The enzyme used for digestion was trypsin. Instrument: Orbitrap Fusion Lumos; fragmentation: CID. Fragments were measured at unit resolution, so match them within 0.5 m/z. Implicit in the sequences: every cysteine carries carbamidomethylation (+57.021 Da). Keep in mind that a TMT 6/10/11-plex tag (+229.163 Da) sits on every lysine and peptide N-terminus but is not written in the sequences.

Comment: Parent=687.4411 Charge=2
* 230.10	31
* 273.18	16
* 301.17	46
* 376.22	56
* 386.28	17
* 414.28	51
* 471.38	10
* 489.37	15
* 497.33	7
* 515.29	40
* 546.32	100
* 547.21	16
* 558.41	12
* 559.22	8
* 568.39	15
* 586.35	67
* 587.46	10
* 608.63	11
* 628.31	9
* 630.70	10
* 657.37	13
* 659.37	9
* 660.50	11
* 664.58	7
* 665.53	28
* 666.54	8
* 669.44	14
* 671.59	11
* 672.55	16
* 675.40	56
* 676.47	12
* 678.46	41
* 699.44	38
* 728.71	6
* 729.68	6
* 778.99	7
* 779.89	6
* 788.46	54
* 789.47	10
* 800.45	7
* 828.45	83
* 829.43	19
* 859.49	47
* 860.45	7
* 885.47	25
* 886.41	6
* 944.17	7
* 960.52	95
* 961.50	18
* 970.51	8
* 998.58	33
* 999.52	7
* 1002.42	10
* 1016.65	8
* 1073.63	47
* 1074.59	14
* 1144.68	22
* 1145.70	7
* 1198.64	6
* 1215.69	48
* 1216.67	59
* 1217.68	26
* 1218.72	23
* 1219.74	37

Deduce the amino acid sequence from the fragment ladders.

The precursor ion at m/z 687.4411 carries charge 2+, so its neutral mass is 1372.868 Da.

We read the y series from the C-terminus, starting from water plus a proton (19.018):
y1 376.22: +357.20 = K(+229.16)
y2 489.37: +113.15 = L/I
y3 546.32: +56.95 = G
y4 675.40: +129.08 = E
y5 788.46: +113.06 = L/I
y6 859.49: +71.03 = A
y7 960.52: +101.03 = T
y8 1073.63: +113.11 = L/I
MH+ exceeds the last y ion by 300.24, corresponding to A with the terminal +229.16

b ions, from the N-terminus, starting at a proton (1.007):
b1 301.17: +300.16 = A with the terminal +229.16
b2 414.28: +113.11 = L/I
b3 515.29: +101.01 = T
b4 586.35: +71.06 = A
b5 699.44: +113.09 = L/I
b6 828.45: +129.01 = E
b7 885.47: +57.02 = G
b8 998.58: +113.11 = L/I
(MH+ - H2O) less the final b ion: 357.28 = K(+229.16)

The match is the peptide AITALEGLK. Its calculated mass is 1372.870 Da. Note that the steps do not separate L from I.

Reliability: very strong, 99%
Peaks accounted for: 546.32: y3, 960.52: y7, 828.45: b6, 586.35: b4, 376.22: y1, 675.40: y4, 788.46: y5, 414.28: b2, 859.49: y6, 1073.63: y8, 301.17: b1, 678.46: p-H2O^2, 515.29: b3, 699.44: b5, 998.58: b8, 885.47: b7, 829.43: b6 M+1, 961.50: y7 M+1, 386.28: a2, 547.21: y3 M+1, 273.18: a1, 489.37: y2, 568.39: b4-H2O, 1074.59: y8 M+1, 657.37: y4-H2O, 676.47: y4 M+1, 789.47: y5 M+1, 471.38: y2-H2O, 587.46: b4 M+1, 970.51: a8, 497.33: b3-H2O, 800.45: a6, 860.45: y6 M+1, 999.52: b8 M+1, 886.41: b7 M+1